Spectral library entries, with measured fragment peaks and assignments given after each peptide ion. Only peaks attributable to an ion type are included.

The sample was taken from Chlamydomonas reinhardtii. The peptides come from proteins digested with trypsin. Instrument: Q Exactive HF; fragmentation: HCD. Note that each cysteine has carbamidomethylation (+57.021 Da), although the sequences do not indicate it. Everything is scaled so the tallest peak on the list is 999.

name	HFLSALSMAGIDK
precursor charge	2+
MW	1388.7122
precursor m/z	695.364
Peak m/z  int       assignment
110.072   999       imm. H
285.134   729       b2
257.140   661       a2
380.208   276       b3-H2O
262.139   238       y2
147.113   221       y1
1105.594  220       y11
129.102   202       y1-H2O
120.081   187       imm. F
432.246   181       y4
992.510   164       y10
104.053   163       imm. M
130.086   126       y1-NH3
503.282   126       y5
721.354   98        y7
1252.666  93        y12
185.129   91        int(AL)
157.134   82        int(AL-CO)
834.440   67        y8
634.324   61        y6
398.217   56        b3
1015.503  56        b10
756.405   53        b7
905.476   52        y9
556.290   50        b5
669.378   45        b6
//
Assignment confidence: firm

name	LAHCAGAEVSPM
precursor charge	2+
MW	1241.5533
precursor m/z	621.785
Peak m/z  int       assignment
247.111   999       y2
110.071   166       imm. H
322.188   142       b3
553.249   97        b5
810.356   89        b8
334.144   80        y3
104.053   75        imm. M
150.059   58        y1
102.056   56        imm. E
//
Assignment confidence: firm

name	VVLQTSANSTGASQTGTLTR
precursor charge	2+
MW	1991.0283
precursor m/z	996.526
Peak m/z  int       assignment
199.144   999       b2
1451.695  894       y15
991.507   749       y10
1293.626  645       y13
1552.740  590       y16
1179.587  585       y12
863.445   578       y8
1092.559  565       y11
1364.655  556       y14
171.149   510       a2
175.119   452       y1
547.318   345       y5
312.228   281       b3
//
Assignment confidence: firm